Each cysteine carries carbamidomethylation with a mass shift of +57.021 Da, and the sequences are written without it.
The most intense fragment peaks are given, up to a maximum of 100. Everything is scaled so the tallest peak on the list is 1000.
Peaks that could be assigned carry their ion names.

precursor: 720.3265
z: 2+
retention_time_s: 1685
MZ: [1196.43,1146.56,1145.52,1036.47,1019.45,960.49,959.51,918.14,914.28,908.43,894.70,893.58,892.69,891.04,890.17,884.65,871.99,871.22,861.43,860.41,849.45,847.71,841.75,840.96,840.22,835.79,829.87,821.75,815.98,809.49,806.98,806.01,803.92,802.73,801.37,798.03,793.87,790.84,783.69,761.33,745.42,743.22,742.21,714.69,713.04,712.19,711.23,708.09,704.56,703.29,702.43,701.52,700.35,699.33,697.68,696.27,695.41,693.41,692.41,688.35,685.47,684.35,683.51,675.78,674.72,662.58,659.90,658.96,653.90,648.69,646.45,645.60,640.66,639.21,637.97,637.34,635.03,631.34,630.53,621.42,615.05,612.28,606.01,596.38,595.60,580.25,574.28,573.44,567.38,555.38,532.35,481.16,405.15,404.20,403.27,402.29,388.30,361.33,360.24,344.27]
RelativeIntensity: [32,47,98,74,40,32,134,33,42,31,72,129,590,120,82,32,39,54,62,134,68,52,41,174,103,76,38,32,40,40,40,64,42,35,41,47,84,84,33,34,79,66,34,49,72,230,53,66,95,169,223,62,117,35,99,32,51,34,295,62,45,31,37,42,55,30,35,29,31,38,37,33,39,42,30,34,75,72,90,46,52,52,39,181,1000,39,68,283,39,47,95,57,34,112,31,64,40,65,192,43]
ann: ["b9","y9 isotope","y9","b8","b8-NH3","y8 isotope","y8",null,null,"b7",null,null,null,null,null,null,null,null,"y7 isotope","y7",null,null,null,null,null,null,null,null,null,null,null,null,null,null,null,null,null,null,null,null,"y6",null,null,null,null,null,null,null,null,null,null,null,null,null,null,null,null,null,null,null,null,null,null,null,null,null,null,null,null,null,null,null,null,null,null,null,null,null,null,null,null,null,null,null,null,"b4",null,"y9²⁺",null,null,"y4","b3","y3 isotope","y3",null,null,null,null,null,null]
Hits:
* YMWVDNVQCPK (confidence 99%)
PTMs: only the fixed ones
Formula: C64H94N16O18S2
Mass error: +0.8 ppm
Matched intensity: 17%
Bonds covered: 7 of 10
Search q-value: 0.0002
Protein match: Scavenger receptor cysteine-rich type 1 protein M130 (CD163, A0A9L0SDX4)
Organism: Equus caballus
Precursor neutral mass: 1438.638 Da
Order not shown by the fragments: Y1-M2, N6-V7, P10-K11

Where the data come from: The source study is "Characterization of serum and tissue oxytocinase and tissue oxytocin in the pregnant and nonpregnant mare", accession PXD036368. Sample from Equus caballus. Proteolysis: trypsin. Instrument for these spectra: Orbitrap Fusion. Expect fragment mass errors of up to 0.5 m/z.